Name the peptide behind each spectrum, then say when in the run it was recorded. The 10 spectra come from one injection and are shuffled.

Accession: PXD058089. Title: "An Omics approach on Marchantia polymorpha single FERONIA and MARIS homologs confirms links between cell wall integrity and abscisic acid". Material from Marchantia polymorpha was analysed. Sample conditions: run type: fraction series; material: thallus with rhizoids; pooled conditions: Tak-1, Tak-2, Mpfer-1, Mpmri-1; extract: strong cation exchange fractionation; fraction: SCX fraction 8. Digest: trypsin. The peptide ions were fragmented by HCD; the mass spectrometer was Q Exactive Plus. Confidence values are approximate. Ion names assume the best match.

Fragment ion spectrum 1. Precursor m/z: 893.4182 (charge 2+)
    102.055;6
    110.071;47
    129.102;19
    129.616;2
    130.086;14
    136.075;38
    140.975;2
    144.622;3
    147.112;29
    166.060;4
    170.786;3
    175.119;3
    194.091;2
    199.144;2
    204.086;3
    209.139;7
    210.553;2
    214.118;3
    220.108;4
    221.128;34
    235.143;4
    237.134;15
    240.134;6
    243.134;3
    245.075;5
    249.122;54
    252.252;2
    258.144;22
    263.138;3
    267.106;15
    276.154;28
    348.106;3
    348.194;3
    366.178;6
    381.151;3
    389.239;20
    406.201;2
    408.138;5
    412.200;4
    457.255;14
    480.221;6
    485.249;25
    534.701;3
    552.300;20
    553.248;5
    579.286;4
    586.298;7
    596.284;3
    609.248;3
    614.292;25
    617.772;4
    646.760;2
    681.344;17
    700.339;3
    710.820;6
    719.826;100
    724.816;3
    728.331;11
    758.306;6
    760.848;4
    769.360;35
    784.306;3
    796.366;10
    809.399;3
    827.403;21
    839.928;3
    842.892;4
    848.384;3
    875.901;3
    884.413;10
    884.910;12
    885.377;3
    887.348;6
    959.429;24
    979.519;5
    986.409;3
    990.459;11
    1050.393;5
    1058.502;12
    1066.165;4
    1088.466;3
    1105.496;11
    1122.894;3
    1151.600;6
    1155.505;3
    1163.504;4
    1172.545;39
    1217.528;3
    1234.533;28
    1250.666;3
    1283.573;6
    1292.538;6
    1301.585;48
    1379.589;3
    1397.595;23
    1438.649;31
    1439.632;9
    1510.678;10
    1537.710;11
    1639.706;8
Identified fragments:
147.112 → y1 +K
276.154 → y2 +E
389.239 → y3 +L
552.300 → y4 +Y
681.344 → y5 +E
796.366 → y6 +D
959.429 → y7 +Y
480.221 → y7++
1058.502 → y8 +V
1172.545 → y9 +N
1301.585 → y10 +E
1438.649 → y11 +H
719.826 → y11++
1537.710 → y12 +V
769.360 → y12++
842.892 → y13++ +F
249.122 → b2 +TF
348.194 → b3 +V
485.249 → b4 +H
614.292 → b5 +E
728.331 → b6 +N
827.403 → b7 +V
990.459 → b8 +Y
1105.496 → b9 +D
553.248 → b9++
1234.533 → b10 +E
617.772 → b10++
1397.595 → b11 +Y
1510.678 → b12 +L
1639.706 → b13 +E
129.102 → y1-H2O
130.086 → y1-NH3
258.144 → y2-H2O
1155.505 → y9-NH3
1283.573 → y10-H2O
710.820 → y11-H2O++
760.848 → y12-NH3++
596.284 → b5-H2O
809.399 → b7-H2O
1088.466 → b9-NH3
1379.589 → b11-H2O
221.128 → a2
457.255 → a4
586.298 → a5
700.339 → a6
884.413 → precursor-H2O++
884.910 → precursor-NH3++
209.139 → internal-VH-CO
214.118 → internal-NV
235.143 → internal-VY-CO
237.134 → internal-VH
243.134 → internal-LE
245.075 → internal-DE
263.138 → internal-VY
267.106 → internal-HE
366.178 → internal-VHE
381.151 → internal-HEN
408.138 → internal-YDE
102.055 → immonium E
110.071 → immonium H
136.075 → immonium Y
Ranking: {"TFVHENVYDEYLEK": "firm, 99%"}
Eluted at 70.9 min

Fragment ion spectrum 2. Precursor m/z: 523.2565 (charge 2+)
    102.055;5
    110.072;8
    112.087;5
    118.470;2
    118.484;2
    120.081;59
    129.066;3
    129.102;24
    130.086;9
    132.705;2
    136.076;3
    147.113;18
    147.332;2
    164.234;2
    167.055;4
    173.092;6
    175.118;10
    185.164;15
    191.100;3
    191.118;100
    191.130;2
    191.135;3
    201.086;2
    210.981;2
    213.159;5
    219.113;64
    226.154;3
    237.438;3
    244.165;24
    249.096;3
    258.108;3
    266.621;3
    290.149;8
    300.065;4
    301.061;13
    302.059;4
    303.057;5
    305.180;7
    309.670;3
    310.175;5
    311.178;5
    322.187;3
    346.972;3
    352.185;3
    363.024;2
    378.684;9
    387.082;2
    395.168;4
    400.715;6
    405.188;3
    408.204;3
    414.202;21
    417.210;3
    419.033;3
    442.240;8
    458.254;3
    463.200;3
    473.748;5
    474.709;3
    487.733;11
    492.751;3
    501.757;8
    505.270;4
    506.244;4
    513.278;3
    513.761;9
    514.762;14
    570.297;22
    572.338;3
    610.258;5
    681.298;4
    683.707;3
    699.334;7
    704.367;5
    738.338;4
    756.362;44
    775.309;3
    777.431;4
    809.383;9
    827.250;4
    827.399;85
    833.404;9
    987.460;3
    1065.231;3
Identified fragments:
147.113 → y1 +K
305.180 → y3 +SA
442.240 → y4 +H
513.278 → y5 +A
570.297 → y6 +G
699.334 → y7 +E
756.362 → y8 +G
378.684 → y8++
827.399 → y9 +A
414.202 → y9++
487.733 → y10++ +F
219.113 → b2 +AF
290.149 → b3 +A
129.102 → y1-H2O
130.086 → y1-NH3
809.383 → y9-H2O
191.118 → a2
129.066 → internal-AG
258.108 → internal-AGE
395.168 → internal-EGAH
102.055 → immonium E
110.072 → immonium H
120.081 → immonium F
Ranking: {"AFAGEGAHSAK": "firm, 99%"}
Eluted at 9.4 min

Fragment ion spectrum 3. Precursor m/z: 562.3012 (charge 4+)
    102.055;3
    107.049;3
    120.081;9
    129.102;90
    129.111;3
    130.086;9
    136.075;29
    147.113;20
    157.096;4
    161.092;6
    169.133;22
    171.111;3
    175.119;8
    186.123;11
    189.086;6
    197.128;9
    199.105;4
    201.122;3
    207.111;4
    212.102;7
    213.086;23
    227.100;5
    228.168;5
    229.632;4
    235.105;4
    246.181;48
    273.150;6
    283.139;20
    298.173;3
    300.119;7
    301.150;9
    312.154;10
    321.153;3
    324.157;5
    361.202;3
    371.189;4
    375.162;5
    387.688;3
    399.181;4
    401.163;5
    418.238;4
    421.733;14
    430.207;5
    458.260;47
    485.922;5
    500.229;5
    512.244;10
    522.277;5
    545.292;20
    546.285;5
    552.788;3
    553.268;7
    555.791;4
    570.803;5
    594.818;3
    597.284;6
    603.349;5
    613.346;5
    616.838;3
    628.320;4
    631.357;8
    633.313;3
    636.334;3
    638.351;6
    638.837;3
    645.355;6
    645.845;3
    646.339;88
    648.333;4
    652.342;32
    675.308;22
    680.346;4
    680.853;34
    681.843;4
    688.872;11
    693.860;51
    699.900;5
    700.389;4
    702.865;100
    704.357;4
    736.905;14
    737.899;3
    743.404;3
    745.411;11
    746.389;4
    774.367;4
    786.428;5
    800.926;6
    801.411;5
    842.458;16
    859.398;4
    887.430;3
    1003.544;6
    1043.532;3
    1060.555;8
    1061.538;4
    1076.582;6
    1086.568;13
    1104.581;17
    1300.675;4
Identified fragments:
147.113 → y1 +K
246.181 → y2 +V
361.202 → y3 +D
458.260 → y4 +P
229.632 → y4++
545.292 → y5 +S
273.150 → y5++
646.339 → y6 +T
745.411 → y7 +V
842.458 → y8 +P
421.733 → y8++
736.905 → y13++
301.150 → b3 +DGK
512.244 → b5 +PN
675.308 → b6 +Y
774.367 → b7 +V
387.688 → b7++
522.277 → b9++ +IR
570.803 → b10++ +P
652.342 → b11++ +Y
702.865 → b12++ +T
800.926 → b14++ +PV
129.102 → y1-H2O
130.086 → y1-NH3
228.168 → y2-H2O
628.320 → y6-H2O
283.139 → b3-H2O
693.860 → b12-H2O++
161.092 → internal-TS-CO
169.133 → internal-PV-CO
171.111 → internal-TP-CO
186.123 → internal-GK
189.086 → internal-TS
197.128 → internal-PV
199.105 → internal-TP
201.122 → internal-VT
212.102 → internal-PN
213.086 → internal-PD
298.173 → internal-TPV
300.119 → internal-SPD
312.154 → internal-PDV
375.162 → internal-PNY
401.163 → internal-TSPD
597.284 → internal-PVTSPD
136.075 → immonium Y
Ranking: {"DGKPNYVIRPYTPVTSPDVK": "firm, 99%"}
Eluted at 65.8 min

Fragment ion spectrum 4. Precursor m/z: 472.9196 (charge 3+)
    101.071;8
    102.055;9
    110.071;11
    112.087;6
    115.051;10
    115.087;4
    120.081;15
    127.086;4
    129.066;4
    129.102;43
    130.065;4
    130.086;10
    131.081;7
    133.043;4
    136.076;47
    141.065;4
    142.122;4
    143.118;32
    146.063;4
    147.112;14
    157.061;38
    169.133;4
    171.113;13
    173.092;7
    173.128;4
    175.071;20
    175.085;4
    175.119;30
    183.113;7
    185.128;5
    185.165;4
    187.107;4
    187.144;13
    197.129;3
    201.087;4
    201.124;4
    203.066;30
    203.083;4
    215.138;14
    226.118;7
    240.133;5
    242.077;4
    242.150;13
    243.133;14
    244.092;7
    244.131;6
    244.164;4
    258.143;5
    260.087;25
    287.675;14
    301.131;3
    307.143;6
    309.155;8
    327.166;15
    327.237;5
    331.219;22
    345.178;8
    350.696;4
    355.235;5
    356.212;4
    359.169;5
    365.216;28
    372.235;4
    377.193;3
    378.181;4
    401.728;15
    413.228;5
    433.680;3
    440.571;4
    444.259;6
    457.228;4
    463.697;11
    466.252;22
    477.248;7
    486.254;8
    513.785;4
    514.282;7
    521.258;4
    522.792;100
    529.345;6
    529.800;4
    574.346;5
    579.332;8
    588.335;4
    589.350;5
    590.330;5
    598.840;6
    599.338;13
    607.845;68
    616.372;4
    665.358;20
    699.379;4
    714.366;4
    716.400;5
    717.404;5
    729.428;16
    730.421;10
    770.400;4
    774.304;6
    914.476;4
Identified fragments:
175.119 → y1 +R
331.219 → y2 +R
574.346 → y4 +KD
287.675 → y4++
401.728 → y6++ +LD
466.252 → y7++ +E
522.792 → y8++ +L
579.332 → y9++ +I
607.845 → y10++ +G
665.358 → y11++ +D
203.066 → b2 +SD
260.087 → b3 +G
486.254 → b5 +IL
914.476 → y7-NH3
513.785 → y8-H2O++
514.282 → y8-NH3++
598.840 → y10-H2O++
599.338 → y10-NH3++
242.077 → b3-H2O
477.248 → b9-H2O++
175.071 → a2
102.055 → immonium E
112.087 → immonium R-NH3
Ranking: {"SDGILELDKDRR": "firm, 99%"}
Eluted at 43.5 min

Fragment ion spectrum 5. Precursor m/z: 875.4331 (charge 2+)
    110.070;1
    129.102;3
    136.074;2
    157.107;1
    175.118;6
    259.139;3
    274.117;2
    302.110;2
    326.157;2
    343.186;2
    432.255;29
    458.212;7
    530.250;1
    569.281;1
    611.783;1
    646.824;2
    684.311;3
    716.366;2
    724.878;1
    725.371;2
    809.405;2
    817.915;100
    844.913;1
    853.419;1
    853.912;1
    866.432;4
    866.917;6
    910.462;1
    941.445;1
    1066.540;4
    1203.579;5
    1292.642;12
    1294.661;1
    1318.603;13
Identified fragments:
175.118 → y1 +R
432.255 → y4 +GVT
809.405 → y7 +YVD
910.462 → y8 +T
1066.540 → y10 +GV
1292.642 → y12 +PE
646.824 → y12++
724.878 → y13++ +R
817.915 → y14++ +W
302.110 → b2 +DW
458.212 → b3 +R
684.311 → b5 +PE
941.445 → b8 +GVT
1203.579 → b10 +YV
1318.603 → b11 +D
157.107 → y1-H2O
259.139 → y2-NH3
530.250 → y5-NH3
716.366 → y13-NH3++
274.117 → a2
866.432 → precursor-H2O++
866.917 → precursor-NH3++
343.186 → internal-WR
569.281 → internal-WRPE
136.074 → immonium Y
Ranking: {"DWRPEGVTYVDGVTR": "firm, 99%"}
Eluted at 73.6 min

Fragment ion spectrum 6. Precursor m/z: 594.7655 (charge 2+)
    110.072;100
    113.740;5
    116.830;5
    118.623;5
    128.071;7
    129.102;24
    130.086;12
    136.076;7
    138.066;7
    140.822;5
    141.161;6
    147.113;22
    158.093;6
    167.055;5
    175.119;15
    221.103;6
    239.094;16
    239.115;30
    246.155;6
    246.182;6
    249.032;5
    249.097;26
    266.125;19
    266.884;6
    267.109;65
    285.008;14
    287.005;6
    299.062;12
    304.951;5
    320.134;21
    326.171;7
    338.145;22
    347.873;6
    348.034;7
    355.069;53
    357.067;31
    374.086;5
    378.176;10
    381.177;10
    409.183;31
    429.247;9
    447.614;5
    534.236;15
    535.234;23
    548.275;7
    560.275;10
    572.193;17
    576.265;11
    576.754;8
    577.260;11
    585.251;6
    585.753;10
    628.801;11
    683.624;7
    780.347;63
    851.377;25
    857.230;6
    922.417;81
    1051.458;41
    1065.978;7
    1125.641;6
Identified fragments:
175.119 → y1 +R
780.347 → y6
851.377 → y7 +A
922.417 → y8 +A
1051.458 → y9 +E
267.109 → b2 +HE
338.145 → b3 +A
409.183 → b4 +A
158.093 → y1-NH3
249.097 → b2-H2O
320.134 → b3-H2O
239.115 → a2
585.753 → precursor-H2O++
110.072 → immonium H
136.076 → immonium Y
Ranking: {"HEAAPGQYC(cam)R": "firm, 99%"}
Eluted at 14.6 min

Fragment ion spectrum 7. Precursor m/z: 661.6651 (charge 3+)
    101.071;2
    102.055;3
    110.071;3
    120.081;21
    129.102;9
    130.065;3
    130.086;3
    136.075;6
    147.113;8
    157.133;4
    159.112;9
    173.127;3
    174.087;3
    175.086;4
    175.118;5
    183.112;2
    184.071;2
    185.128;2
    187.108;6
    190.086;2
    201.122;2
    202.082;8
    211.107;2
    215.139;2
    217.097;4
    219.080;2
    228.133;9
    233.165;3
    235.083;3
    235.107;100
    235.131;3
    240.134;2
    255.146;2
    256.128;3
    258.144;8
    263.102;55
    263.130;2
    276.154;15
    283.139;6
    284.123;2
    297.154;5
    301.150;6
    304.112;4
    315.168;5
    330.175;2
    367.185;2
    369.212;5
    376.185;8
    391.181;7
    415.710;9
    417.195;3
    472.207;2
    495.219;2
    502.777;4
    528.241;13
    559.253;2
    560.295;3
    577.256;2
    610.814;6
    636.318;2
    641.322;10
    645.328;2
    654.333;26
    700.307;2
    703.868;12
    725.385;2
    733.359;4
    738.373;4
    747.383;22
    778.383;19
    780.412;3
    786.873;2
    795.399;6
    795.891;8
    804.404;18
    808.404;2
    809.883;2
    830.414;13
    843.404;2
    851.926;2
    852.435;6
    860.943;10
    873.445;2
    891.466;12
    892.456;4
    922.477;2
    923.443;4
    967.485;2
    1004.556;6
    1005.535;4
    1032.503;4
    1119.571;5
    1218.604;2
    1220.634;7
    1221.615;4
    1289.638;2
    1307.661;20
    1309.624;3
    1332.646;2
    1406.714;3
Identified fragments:
147.113 → y1 +K
276.154 → y2 +E
391.181 → y3 +D
528.241 → y4 +H
641.322 → y5 +L
778.383 → y6 +H
891.466 → y7 +I
1004.556 → y8 +I
502.777 → y8++
1119.571 → y9 +D
560.295 → y9++
1220.634 → y10 +T
610.814 → y10++
1307.661 → y11 +S
654.333 → y11++
1406.714 → y12 +V
703.868 → y12++
747.383 → y13++ +S
804.404 → y14++ +N
860.943 → y15++ +L
263.102 → b2 +DF
376.185 → b3 +L
577.256 → b5 +NS
129.102 → y1-H2O
130.086 → y1-NH3
258.144 → y2-H2O
873.445 → y7-H2O
1289.638 → y11-H2O
645.328 → y11-H2O++
738.373 → y13-H2O++
795.399 → y14-H2O++
795.891 → y14-NH3++
851.926 → y15-H2O++
852.435 → y15-NH3++
559.253 → b5-H2O
235.107 → a2
159.112 → internal-SV-CO
174.087 → internal-NS-CO
184.071 → internal-NS-H2O
187.108 → internal-SV
202.082 → internal-NS
228.133 → internal-LN
283.139 → internal-NSV-H2O
297.154 → internal-LNS-H2O
301.150 → internal-NSV
304.112 → internal-STD
315.168 → internal-LNS
417.195 → internal-STDI
495.219 → internal-LHDE
102.055 → immonium E
110.071 → immonium H
120.081 → immonium F
Ranking: {"DFLNSVSTDIIHLHDEK": "firm, 99%"}
Eluted at 85.6 min

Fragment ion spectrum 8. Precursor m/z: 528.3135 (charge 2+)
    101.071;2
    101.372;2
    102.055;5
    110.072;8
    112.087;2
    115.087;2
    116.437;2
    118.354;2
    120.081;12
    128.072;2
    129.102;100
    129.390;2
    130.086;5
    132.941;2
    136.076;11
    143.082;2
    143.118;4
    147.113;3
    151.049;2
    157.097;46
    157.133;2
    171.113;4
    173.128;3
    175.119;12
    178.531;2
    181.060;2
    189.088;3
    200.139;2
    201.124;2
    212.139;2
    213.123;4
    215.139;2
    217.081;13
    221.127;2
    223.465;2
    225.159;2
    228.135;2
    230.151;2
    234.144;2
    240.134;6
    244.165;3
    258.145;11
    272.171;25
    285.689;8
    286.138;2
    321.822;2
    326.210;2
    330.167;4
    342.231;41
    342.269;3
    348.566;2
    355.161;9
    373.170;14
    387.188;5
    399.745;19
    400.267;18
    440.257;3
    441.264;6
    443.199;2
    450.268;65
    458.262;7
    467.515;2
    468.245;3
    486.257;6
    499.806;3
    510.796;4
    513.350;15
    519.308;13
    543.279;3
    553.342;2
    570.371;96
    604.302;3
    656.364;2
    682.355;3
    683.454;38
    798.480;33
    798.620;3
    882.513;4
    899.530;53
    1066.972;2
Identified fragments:
175.119 → y1 +R
272.171 → y2 +P
400.267 → y3 +K
513.350 → y4 +L
570.371 → y5 +G
285.689 → y5++
683.454 → y6 +L
342.231 → y6++
798.480 → y7 +D
399.745 → y7++
899.530 → y8 +T
450.268 → y8++
499.806 → y9++ +V
157.097 → b2 +GV
258.145 → b3 +T
373.170 → b4 +D
486.257 → b5 +L
543.279 → b6 +G
656.364 → b7 +L
553.342 → y5-NH3
240.134 → b3-H2O
355.161 → b4-H2O
468.245 → b5-H2O
129.102 → a2
230.151 → a3
458.262 → a5
519.308 → precursor-H2O++
143.118 → internal-LG-CO
171.113 → internal-LG
173.128 → internal-VT-CO
189.088 → internal-TD-CO
201.124 → internal-VT
217.081 → internal-TD
286.138 → internal-DLG
330.167 → internal-TDL
387.188 → internal-TDLG
112.087 → immonium R-NH3
Ranking: {"GVTDLGLKPR": "firm, 99%"}
Eluted at 44.6 min

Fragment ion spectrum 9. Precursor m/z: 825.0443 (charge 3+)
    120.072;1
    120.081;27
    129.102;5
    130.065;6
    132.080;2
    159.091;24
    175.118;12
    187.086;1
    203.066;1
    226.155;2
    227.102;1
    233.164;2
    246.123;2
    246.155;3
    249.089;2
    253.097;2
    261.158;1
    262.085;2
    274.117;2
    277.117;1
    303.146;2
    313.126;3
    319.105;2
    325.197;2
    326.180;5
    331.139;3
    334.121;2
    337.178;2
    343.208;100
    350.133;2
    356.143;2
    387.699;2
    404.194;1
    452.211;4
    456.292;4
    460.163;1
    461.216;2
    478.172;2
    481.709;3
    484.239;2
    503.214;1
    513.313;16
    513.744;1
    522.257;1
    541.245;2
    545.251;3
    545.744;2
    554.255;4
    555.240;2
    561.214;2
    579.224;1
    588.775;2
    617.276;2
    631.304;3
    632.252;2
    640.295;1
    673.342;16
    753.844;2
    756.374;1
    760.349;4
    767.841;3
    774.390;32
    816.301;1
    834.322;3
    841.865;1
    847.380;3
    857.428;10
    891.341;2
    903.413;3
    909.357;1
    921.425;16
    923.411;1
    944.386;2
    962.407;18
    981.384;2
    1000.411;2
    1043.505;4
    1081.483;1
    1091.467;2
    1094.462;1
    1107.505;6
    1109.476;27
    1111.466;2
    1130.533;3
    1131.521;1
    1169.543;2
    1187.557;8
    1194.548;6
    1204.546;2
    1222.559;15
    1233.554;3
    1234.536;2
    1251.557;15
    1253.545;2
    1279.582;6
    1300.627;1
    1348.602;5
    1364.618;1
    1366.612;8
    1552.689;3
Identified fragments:
175.118 → y1 +R
246.155 → y2 +A
343.208 → y3 +P
456.292 → y4 +I
513.313 → y5 +G
673.342 → y6 +C(cam)
337.178 → y6++
774.390 → y7 +T
387.699 → y7++
921.425 → y8 +M(ox)
461.216 → y8++
1107.505 → y9 +W
554.255 → y9++
1251.557 → y11 +GS
226.155 → b2 +KP
484.239 → b4 +EE
631.304 → b5 +F
760.349 → b6 +E
847.380 → b7 +S
962.407 → b8 +D
481.709 → b8++
1109.476 → b9 +F
555.240 → b9++
1222.559 → b10 +I
1279.582 → b11 +G
640.295 → b11++
1366.612 → b12 +S
1552.689 → b13 +W
325.197 → y3-H2O
326.180 → y3-NH3
857.428 → y8-CH4SO
903.413 → y8-H2O
452.211 → y8-H2O++
1043.505 → y9-CH4SO
522.257 → y9-CH4SO++
545.251 → y9-H2O++
545.744 → y9-NH3++
1130.533 → y10-CH4SO
1187.557 → y11-CH4SO
1233.554 → y11-H2O
1234.536 → y11-NH3
617.276 → y11-H2O++
1091.467 → b9-H2O
1204.546 → b10-H2O
1348.602 → b12-H2O
767.841 → b13-H2O++
1000.411 → b17-H2O++
1081.483 → a9
203.066 → internal-SD
227.102 → internal-PE
233.164 → internal-FI-CO
246.123 → internal-SW-CO
249.089 → internal-M(ox)T
261.158 → internal-FI
262.085 → internal-TC(cam)
274.117 → internal-SW
277.117 → internal-EF
313.126 → internal-GSW-H2O
319.105 → internal-TC(cam)G
331.139 → internal-GSW
334.121 → internal-WM(ox)
350.133 → internal-SDF
356.143 → internal-PEE
478.172 → internal-GSWM(ox)
503.214 → internal-PEEF
632.252 → internal-PEEFE
120.081 → immonium F
159.091 → immonium W
Ranking: {"KPEEFESDFIGSWM(ox)TC(cam)GIPAR": "firm, 99%"}
Eluted at 84.0 min

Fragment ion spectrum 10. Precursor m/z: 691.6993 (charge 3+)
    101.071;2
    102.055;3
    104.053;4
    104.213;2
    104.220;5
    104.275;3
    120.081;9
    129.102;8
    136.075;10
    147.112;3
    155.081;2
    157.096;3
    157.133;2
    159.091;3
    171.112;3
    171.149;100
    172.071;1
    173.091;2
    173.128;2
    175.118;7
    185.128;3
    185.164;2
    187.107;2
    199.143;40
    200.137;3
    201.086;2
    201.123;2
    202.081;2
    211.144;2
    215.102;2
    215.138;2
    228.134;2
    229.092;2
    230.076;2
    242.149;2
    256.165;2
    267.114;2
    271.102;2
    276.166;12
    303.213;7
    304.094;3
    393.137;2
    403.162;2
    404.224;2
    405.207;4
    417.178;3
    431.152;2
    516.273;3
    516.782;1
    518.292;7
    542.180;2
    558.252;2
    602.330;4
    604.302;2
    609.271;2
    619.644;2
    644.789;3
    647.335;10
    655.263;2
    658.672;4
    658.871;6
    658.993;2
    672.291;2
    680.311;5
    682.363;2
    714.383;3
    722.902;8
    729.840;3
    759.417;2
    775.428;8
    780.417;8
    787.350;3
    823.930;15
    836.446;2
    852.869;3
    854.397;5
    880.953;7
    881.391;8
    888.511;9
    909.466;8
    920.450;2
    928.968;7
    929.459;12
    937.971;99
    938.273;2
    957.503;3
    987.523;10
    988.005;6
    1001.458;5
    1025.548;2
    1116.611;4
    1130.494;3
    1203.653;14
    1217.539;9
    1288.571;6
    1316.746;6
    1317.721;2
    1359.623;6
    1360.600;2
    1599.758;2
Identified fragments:
175.118 → y1 +R
276.166 → y2 +T
405.207 → y3 +E
518.292 → y4 +I
647.335 → y5 +E
775.428 → y6 +K
888.511 → y7 +L
1203.653 → y10 +SEV
602.330 → y10++
1316.746 → y11 +L
658.871 → y11++
722.902 → y12++ +Q
780.417 → y13++ +D
823.930 → y14++ +S
880.953 → y15++ +N
909.466 → y16++ +G
937.971 → y17++ +G
658.672 → y18+++ +V
199.143 → b2 +VV
256.165 → b3 +G
714.383 → y12-NH3++
928.968 → y17-H2O++
929.459 → y17-NH3++
171.149 → a2
129.102 → internal-VG-CO
157.096 → internal-VG
172.071 → internal-GN
173.128 → internal-LS-CO
201.123 → internal-LS
202.081 → internal-NS
229.092 → internal-GGN
242.149 → internal-QL
101.071 → immonium Q
102.055 → immonium E
Ranking: {"VVGGNSDQLSEVLKEIETR": "firm, 99%"}
Probably mixed in: VVIGMDVAASEFYSADDKR/3 at m/z 691.67, with y2 303.213, y5 604.302, y7 854.397, y8 1001.458, y10 1217.539, y11 1288.571
Eluted at 87.1 min